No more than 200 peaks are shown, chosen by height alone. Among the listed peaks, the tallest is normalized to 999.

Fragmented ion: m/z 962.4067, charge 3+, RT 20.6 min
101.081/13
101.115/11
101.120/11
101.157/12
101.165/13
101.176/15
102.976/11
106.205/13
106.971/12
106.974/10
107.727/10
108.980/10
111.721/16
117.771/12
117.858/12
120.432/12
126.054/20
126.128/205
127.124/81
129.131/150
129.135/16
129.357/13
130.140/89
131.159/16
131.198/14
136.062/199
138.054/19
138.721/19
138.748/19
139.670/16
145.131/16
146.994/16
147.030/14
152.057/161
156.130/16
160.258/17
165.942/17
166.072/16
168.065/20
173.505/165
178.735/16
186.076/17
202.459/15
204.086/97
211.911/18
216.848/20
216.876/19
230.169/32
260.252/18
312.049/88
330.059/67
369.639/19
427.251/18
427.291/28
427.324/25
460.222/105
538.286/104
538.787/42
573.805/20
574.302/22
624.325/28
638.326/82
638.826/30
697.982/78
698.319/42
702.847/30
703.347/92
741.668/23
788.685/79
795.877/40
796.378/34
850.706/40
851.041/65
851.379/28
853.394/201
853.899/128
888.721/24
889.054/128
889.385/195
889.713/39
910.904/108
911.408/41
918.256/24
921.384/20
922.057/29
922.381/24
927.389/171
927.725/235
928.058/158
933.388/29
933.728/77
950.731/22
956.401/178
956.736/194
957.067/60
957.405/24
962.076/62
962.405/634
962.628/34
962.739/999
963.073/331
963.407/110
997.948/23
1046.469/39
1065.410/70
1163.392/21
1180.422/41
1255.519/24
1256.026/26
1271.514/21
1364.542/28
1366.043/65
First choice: (tmt)-DDEK(tmt)EAEEGEDDRDSANGEDDS
Match confidence: 90%
Modifications: a TMT 6/10/11-plex tag on the N-terminus and a TMT 6/10/11-plex tag on K4
Calculated mass: 2884.2008 Da
Precursor mass error: -0.9 ppm
Bond coverage: 9 of 21
Organism: Homo sapiens
Precursor neutral mass: 2884.198 Da
Order not fixed by the main ion series: D1-D2, E3-E5, G9-E10, R13-D14, S15-S22
Explained peaks:
* 126.128 = tag reporter
* 127.124 = tag reporter
* 129.131 = tag reporter
* 129.135 = tag reporter
* 130.140 = tag reporter
* 230.169 = tag ion
* 460.222 = b2
* 538.286 = b5^2
* 538.787 = b5^2 M+1
* 573.805 = b6^2
* 574.302 = b6^2 M+1
* 638.326 = b7^2
* 638.826 = b7^2 M+1
* 702.847 = b8^2
* 795.877 = b10^2
* 796.378 = b10^2 M+1
* 853.394 = b11^2
* 853.899 = b11^2 M+1
* 910.904 = b12^2
* 911.408 = b12^2 M+1
* 956.401 = p-H2O^3
* 956.736 = p-H2O^3 M+1
* 957.067 = p-H2O^3 M+2
* 957.405 = p-H2O^3 M+3
* 962.405 = p^3
* 962.739 = p^3 M+1
* 963.073 = p^3 M+2
* 963.407 = p^3 M+3
* 1046.469 = b14^2
* 1065.410 = y10
* 1180.422 = y11

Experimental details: Source organism: Homo sapiens. Recorded for this sample: material: pituitary tumour tissue; clinical group: non-functioning pituitary tumour; extract: TiO2 phosphopeptide enrichment; tmt channels: non-invasive/non-recurrent (126), invasive (127, 129), recurrent (130); fraction: bRPLC fraction 9. Cleavage enzyme: trypsin. Data were collected with HCD fragmentation on LTQ Orbitrap.